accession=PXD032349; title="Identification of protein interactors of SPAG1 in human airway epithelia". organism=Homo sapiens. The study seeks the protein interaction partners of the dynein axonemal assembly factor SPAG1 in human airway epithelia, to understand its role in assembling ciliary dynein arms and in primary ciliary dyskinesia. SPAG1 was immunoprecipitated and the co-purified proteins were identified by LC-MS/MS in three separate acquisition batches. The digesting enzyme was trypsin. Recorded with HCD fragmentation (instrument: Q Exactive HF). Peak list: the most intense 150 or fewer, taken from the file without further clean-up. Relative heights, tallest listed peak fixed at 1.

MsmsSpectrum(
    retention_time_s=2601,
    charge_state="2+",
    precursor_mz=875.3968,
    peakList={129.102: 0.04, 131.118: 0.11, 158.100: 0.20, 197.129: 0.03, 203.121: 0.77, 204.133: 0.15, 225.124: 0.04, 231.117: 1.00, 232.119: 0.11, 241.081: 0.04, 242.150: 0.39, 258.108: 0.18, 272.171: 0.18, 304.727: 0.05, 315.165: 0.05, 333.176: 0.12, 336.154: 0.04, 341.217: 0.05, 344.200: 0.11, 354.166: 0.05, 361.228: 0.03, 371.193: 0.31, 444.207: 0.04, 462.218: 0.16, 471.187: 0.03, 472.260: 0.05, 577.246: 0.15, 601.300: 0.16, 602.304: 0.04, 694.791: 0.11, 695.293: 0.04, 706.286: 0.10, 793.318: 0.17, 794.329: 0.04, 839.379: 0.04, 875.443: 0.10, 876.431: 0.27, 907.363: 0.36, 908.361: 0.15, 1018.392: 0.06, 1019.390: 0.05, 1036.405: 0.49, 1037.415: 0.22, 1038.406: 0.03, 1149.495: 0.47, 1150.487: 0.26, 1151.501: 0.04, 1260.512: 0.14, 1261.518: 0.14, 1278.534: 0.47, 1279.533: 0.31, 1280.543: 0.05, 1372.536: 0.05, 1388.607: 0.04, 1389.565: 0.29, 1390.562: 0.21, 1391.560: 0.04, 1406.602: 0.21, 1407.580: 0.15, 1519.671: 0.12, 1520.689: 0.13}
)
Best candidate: MVIQEIENSEDEEGK [near certain]
Formula: C71H116N18O31S; Precursor error: +0.9 ppm; Explained intensity: 81%; Backbone bonds with an ion: 12 of 14
Ion assignments:
y1-H2O	129.102
a2	203.121
y2	204.133
b2	231.117
b2 isotope	232.119
internal IQ	242.150
internal QE	258.108
y3-H2O	315.165
y3	333.176
internal VIQ	341.217
b3	344.200
internal IQE	371.193
y4-H2O	444.207
y4	462.218
b4	472.260
y5	577.246
b5	601.300
b5 isotope	602.304
y12-H2O 2+	694.791
y12-H2O 2+ isotope	695.293
y6	706.286
y7	793.318
y8	907.363
y8 isotope	908.361
y9-H2O	1018.392
y9-H2O isotope	1019.390
y9	1036.405
y9 isotope	1037.415
y10	1149.495
y11-H2O	1260.512
y11-NH3	1261.518
y11	1278.534
y11 isotope	1279.533
y11 2nd isotope	1280.543
y12-NH3	1389.565
y12-NH3 isotope	1390.562
y12-NH3 2nd isotope	1391.560
y12	1406.602
y13	1519.671